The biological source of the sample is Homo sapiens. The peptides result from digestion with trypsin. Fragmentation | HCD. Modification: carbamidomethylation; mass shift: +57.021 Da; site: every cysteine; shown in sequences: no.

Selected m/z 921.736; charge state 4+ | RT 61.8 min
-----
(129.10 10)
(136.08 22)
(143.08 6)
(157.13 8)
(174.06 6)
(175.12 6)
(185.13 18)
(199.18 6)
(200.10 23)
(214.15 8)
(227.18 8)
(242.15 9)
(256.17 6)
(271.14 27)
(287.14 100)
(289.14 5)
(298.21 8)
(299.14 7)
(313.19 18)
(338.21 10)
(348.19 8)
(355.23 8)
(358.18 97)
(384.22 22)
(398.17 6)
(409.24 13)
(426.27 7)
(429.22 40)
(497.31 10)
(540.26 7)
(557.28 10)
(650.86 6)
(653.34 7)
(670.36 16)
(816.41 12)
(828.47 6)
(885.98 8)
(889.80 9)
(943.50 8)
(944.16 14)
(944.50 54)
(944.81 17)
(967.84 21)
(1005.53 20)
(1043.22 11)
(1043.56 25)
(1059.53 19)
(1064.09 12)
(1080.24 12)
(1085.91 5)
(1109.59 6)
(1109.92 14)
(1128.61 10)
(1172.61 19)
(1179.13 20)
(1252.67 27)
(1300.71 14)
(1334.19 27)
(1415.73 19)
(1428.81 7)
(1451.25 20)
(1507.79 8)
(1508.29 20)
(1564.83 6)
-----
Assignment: [Acetyl]-MIAAQLLAYYFTELKDDQVKKIDKYLYAMR (0.99)
Mods: acetylation on the N-terminus; Calculated monoisotopic mass: 3682.9143 Da; Intensity explained: 91%; Protein match: Hexokinase-1 (HK1, P19367); Location: 1-30
Marked peaks: 175.12 (y1) | 540.26 (y4) | 653.34 (y5) | 816.41 (y6) | 944.50 (y7) | 1059.53 (y8) | 1172.61 (y9) | 1300.71 (y10) | 650.86 (y10++) | 1428.81 (y11) | 828.47 (y13++) | 885.98 (y14++) | 943.50 (y15++) | 1064.09 (y17++) | 1128.61 (y18++) | 1179.13 (y19++) | 1252.67 (y20++) | 1334.19 (y21++) | 889.80 (y21+++) | 1415.73 (y22++) | 944.16 (y22+++) | 1451.25 (y23++) | 967.84 (y23+++) | 1507.79 (y24++) | 1005.53 (y24+++) | 1043.22 (y25+++) | 1085.91 (y26+++) | 1109.59 (y27+++) | 174.06 (b1) | 287.14 (b2) | 358.18 (b3) | 429.22 (b4) | 557.28 (b5) | 670.36 (b6) | 143.08 (internal AA) | 157.13 (internal IA-CO) | 185.13 (internal IA) | 199.18 (internal LL-CO) | 200.10 (internal AQ) | 214.15 (internal QL-CO) | 227.18 (internal LL) | 242.15 (internal QL) | 256.17 (internal IAA) | 271.14 (internal AAQ) | 298.21 (internal LLA) | 313.19 (internal AQL) | 348.19 (internal LAY) | 355.23 (internal QLL) | 384.22 (internal IAAQ) | 398.17 (internal AYY) | 426.27 (internal AQLL) | 136.08 (imm Y) | 1043.56 (y25+++ isotope) | 1109.92 (y27+++ isotope) | 1508.29 (y24++ isotope)